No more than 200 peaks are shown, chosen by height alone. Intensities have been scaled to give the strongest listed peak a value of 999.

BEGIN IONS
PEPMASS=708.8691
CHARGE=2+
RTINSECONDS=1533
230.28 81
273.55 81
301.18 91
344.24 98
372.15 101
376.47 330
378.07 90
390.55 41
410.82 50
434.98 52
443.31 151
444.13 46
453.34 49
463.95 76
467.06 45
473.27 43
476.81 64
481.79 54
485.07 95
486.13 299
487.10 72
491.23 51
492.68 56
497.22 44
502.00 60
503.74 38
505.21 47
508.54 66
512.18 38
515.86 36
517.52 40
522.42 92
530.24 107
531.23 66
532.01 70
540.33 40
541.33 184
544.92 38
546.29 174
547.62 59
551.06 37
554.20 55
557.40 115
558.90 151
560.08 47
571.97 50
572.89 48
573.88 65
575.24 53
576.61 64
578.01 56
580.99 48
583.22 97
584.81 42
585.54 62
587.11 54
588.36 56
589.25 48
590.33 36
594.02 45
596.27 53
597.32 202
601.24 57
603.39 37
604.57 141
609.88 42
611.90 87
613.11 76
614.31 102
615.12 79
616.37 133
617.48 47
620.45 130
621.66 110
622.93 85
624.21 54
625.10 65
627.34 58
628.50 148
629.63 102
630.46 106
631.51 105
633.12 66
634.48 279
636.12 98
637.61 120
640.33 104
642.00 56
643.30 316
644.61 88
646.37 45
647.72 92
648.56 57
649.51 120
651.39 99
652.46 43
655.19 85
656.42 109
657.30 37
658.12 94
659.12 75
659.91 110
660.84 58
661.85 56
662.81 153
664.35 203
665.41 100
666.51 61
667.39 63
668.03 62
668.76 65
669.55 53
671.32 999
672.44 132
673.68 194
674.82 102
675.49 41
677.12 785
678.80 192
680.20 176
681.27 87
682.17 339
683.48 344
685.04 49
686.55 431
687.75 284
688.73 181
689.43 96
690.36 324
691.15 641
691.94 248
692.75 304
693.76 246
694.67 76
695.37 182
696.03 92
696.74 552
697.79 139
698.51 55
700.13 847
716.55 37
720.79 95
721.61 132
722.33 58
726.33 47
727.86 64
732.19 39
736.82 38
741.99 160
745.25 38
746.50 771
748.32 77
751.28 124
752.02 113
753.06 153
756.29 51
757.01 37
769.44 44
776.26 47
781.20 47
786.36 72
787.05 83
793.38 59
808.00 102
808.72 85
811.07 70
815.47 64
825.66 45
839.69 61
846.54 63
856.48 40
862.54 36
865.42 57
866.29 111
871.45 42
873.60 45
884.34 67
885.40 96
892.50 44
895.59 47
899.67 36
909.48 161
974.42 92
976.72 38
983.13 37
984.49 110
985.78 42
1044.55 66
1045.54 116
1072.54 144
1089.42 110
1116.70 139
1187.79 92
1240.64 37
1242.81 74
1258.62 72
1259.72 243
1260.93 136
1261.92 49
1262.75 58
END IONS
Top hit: [+229.1629]-AAASTDYYK[+42.0106]R 99%
PTMs: a TMT 6/10/11-plex tag on the N-terminus and acetylation on K9
Formula: C60[13C]4H98N15[15N]O20
Calculated monoisotopic mass: 1415.7248 Da
Precursor mass error: -0.8 ppm
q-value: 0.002
Source protein: Pyruvate dehydrogenase E1 component subunit alpha, somatic form, mitochondrial (PDHA1, P08559)
Protein's organism: Homo sapiens
Observed mass: 1415.724 Da
Residues the ladder does not order: K9-R10
Matched peaks:
671.32	y4
786.36	y5
974.42	y7
1045.54	y8
1116.70	y9
558.90	y9++
301.18	b1
372.15	b2
443.31	b3
530.24	b4
746.50	b6
909.48	b7
1072.54	b8
344.24	a2
700.13	precursor-H2O++
444.13	b3 iso1
672.44	y4 iso1

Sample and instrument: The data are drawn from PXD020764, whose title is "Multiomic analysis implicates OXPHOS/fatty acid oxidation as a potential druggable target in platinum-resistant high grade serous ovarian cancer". The biological material was derived from Homo sapiens. Paired high grade serous ovarian cancer cell lines taken from three patients before and after acquiring platinum resistance were treated with carboplatin (8 and 24 hours) or vehicle, in biological triplicate, and profiled by multiomics to find pathways linked to resistance. These runs are the acetylome of the cell lines, multiplexed as six TMT-10plex groups, each with a pooled bridge channel. Protease for the digest: trypsin. For these measurements the instrument was Orbitrap Fusion and fragmentation was done by CID. Low-resolution MS/MS; allow 0.5 m/z on fragment masses.